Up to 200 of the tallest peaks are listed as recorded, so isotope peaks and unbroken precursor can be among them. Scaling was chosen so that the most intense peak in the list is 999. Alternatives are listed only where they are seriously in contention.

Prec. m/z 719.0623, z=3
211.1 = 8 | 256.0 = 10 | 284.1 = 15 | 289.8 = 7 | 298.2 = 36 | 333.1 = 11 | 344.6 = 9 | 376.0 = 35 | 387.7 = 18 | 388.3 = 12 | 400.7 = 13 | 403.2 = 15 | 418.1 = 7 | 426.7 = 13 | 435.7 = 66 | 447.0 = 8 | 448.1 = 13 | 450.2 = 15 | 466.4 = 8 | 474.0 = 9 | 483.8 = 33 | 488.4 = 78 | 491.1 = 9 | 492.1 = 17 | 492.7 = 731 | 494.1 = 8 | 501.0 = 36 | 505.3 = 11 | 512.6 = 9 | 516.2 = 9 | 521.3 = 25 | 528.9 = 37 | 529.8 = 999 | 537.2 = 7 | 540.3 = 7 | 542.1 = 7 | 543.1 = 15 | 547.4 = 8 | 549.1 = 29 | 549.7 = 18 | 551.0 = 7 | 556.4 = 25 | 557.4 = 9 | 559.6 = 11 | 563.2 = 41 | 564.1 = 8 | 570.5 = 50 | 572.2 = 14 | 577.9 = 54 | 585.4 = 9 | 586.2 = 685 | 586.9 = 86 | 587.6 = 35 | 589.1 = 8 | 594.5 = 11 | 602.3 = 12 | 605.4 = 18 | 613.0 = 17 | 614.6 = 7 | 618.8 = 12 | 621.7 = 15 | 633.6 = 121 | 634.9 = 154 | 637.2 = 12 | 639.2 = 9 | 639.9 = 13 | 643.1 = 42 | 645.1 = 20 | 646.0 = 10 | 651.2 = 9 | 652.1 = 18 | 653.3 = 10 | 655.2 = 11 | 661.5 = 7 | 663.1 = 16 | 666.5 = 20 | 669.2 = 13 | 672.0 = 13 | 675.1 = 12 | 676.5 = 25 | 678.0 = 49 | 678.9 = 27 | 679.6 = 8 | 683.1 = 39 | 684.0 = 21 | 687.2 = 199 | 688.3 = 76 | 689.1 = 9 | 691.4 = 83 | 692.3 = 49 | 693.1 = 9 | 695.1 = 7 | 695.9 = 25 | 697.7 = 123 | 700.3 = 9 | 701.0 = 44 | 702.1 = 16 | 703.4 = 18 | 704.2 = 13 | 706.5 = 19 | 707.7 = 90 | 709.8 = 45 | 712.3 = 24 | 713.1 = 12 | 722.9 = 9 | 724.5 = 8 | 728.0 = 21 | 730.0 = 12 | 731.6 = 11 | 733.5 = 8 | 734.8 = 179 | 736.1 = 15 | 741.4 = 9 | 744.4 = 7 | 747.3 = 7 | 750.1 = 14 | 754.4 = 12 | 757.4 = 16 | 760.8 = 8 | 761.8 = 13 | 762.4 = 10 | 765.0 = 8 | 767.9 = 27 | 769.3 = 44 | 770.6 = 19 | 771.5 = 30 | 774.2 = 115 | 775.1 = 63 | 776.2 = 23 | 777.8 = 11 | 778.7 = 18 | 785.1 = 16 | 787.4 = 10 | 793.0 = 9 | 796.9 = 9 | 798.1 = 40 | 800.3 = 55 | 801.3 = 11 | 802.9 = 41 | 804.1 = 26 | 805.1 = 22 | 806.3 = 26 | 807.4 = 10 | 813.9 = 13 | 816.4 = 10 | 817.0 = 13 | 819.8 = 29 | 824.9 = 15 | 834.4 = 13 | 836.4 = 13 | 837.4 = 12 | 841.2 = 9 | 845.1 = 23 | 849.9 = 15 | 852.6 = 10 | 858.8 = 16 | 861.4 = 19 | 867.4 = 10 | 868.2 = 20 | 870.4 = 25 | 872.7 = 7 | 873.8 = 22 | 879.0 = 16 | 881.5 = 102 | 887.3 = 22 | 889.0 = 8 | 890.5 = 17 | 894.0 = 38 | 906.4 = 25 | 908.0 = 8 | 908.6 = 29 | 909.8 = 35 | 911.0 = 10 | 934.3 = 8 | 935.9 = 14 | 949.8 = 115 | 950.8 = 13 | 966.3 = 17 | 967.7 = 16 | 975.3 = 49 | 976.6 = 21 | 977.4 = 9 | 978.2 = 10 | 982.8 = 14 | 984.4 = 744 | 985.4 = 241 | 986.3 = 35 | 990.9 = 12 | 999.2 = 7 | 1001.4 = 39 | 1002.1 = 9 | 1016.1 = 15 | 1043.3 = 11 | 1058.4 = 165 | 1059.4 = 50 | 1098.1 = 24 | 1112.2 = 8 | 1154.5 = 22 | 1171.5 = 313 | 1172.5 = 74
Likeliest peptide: (tmt)-QLANITMGLPLSPAADSAR (90%)
Chemical formula: C90[13C]4H160N25[15N]O29S | Calculated mass: 2154.1670 Da | Precursor mass error: -0.9 ppm | Backbone bonds with an ion: 8 of 18 | Taxon: Mus musculus | Observed mass: 2154.165 Da | Stretches of unproven order: Q1-I5, P13-R19
What each peak is:
687.2 → y7
774.2 → y8
887.3 → y9
984.4 → y10
492.7 → y10(2+)
1154.5 → y12
769.3 → b5
870.4 → b6
1001.4 → b7
1058.4 → b8
529.8 → b8(2+)
1171.5 → b9
586.2 → b9(2+)
634.9 → b10(2+)
691.4 → b11(2+)
734.8 → b12(2+)
688.3 → y7 isotope
775.1 → y8 isotope
985.4 → y10 isotope
1059.4 → b8 isotope
1172.5 → b9 isotope

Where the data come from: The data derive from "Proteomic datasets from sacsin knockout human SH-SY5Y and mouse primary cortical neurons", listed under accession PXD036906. The biological material was derived from Mus musculus. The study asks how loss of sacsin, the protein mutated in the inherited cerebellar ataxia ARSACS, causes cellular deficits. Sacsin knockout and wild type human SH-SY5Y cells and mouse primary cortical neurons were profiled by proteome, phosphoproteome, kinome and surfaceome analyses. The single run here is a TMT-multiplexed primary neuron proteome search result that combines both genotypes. Digestion was done with trypsin. The fragmentation method was CID. MS2 resolution: low (0.5 m/z tolerance).